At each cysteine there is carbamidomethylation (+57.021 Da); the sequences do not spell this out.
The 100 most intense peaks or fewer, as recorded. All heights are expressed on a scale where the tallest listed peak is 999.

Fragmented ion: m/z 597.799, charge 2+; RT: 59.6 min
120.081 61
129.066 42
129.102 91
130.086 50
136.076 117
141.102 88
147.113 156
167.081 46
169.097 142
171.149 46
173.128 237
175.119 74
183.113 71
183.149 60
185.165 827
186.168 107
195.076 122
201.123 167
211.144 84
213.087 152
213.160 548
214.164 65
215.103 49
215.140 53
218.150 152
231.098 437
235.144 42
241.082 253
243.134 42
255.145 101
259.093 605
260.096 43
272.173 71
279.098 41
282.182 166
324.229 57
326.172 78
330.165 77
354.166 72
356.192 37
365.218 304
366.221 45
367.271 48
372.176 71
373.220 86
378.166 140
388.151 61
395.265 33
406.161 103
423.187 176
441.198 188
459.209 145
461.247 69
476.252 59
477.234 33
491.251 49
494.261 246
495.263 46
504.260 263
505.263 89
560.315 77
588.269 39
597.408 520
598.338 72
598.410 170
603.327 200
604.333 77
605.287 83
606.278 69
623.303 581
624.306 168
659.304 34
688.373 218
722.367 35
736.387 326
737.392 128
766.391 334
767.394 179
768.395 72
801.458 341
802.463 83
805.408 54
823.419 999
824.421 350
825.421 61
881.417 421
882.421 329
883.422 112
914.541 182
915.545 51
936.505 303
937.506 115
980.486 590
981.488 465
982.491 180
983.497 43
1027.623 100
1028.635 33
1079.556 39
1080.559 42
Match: EEISIEEFAK
Posterior probability: 0.99
Lower-ranked matches: none close
Molecular formula: C53H83N11O20
Theoretical neutral mass: 1193.5816 Da
Intensity explained: 42%
Bonds covered: 8 of 9
Protein match: Methionine--tRNA ligase (metG, A0A857DEP2)
Neutral mass: 1193.583 Da
Order not fixed by the main ion series: none
Labelled peaks:
- imm F, 120.081
- y1-H2O, 129.102
- y1-NH3, 130.086
- y1, 147.113
- y2-NH3, 201.123
- int(EI-CO), 215.140
- y2, 218.150
- a2, 231.098
- b2-H2O, 241.082
- int(EI), 243.134
- b2, 259.093
- b2 M+1, 260.096
- int(EIS), 330.165
- b3-H2O, 354.166
- y3, 365.218
- y3 M+1, 366.221
- b3, 372.176
- int(EEF-H2O), 388.151
- int(EEF), 406.161
- b4-H2O, 441.198
- b4, 459.209
- y4-H2O, 476.252
- y4-NH3, 477.234
- y4, 494.261
- y4 M+1, 495.263
- y5-H2O, 605.287
- y5-NH3, 606.278
- y5, 623.303
- y5 M+1, 624.306
- y6, 736.387
- y6 M+1, 737.392
- y7-H2O, 805.408
- y7, 823.419
- y7 M+1, 824.421
- y7 M+2, 825.421
- y8, 936.505
- y8 M+1, 937.506

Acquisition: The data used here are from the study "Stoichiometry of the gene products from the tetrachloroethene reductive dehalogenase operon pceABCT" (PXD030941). The sample is from Dehalobacter restrictus. The sample was digested using trypsin. These are HCD spectra acquired on Orbitrap Exploris 480.